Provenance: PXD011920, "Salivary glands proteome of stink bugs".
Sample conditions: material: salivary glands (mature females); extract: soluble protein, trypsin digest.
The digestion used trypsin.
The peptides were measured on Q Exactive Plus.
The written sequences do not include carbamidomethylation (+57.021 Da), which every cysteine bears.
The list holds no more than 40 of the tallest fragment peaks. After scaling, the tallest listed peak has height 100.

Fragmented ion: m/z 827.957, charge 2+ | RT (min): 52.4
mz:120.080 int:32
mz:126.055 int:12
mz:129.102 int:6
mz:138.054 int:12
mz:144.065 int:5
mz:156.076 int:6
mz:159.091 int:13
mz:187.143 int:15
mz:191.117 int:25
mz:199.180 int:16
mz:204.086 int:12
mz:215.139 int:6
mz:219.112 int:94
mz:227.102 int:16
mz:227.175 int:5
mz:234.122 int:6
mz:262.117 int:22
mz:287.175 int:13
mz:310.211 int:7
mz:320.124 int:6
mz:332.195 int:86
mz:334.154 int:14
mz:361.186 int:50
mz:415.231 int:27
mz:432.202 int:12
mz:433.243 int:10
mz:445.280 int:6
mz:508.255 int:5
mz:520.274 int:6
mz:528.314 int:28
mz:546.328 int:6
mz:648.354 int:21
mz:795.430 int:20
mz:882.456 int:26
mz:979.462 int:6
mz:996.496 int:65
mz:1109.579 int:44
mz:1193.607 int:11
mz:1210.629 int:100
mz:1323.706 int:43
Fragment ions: 120.080 -> imm. F, 129.102 -> y1-H2O+, 187.143 -> int IT-CO, 191.117 -> a2+, 199.180 -> int II-CO, 215.139 -> int IT, 219.112 -> b2+, 227.175 -> int II, 332.195 -> b3+, 445.280 -> b4+, 528.314 -> b5-H2O+, 546.328 -> b5+, 648.354 -> y6+, 795.430 -> y7+, 882.456 -> y8+, 979.462 -> y9-NH3+, 996.496 -> y9+, 1109.579 -> y10+, 1193.607 -> y11-NH3+, 1210.629 -> y11+, 1323.706 -> y12+
Putative peptide: AFIITINSFGTELTK
Est. probability: 0.99
Mods: none
Explained intensity: 72%
Neutral mass: 1653.899 Da
Stretches of unproven order: A1-F2, G10-K15